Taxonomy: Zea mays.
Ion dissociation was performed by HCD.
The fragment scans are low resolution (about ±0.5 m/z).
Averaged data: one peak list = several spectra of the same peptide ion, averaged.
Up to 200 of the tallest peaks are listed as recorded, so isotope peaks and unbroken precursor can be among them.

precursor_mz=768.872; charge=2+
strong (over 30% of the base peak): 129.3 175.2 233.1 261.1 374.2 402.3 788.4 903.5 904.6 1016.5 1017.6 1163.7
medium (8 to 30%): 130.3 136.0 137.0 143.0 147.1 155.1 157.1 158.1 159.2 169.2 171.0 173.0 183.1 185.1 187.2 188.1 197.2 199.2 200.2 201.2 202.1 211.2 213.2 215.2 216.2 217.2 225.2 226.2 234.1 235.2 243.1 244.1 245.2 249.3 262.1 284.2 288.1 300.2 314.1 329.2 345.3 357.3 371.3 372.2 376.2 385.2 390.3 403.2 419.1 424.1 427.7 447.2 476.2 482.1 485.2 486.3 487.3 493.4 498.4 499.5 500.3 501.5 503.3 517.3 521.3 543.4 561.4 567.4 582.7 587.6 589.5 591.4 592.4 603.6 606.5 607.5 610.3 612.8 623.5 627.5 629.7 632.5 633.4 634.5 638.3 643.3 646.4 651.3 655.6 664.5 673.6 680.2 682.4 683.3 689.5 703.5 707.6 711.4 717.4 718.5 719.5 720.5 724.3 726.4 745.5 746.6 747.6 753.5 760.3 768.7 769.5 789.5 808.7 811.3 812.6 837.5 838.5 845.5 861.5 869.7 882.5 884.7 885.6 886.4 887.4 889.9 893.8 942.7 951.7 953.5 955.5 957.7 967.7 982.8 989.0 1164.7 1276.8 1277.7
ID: MELFLDAAEDGGLR (0.99)
Modified residues: none; Calculated mass: 1535.7290 Da; Intensity explained: 38%; Bond coverage: 11 of 13
Peaks accounted for:
175.2: y1
345.3: y3
402.3: y4
517.3: y5
646.4: y6
717.4: y7
788.4: y8
903.5: y9
1016.5: y10
1163.7: y11
1276.8: y12
261.1: b2
374.2: b3
521.3: b4
634.5: b5
157.1: y1-H2O
243.1: b2-H2O
503.3: b4-H2O
233.1: a2
403.2: y4 iso1
718.5: y7 iso1
789.5: y8 iso1
904.6: y9 iso1
1017.6: y10 iso1
1164.7: y11 iso1
1277.7: y12 iso1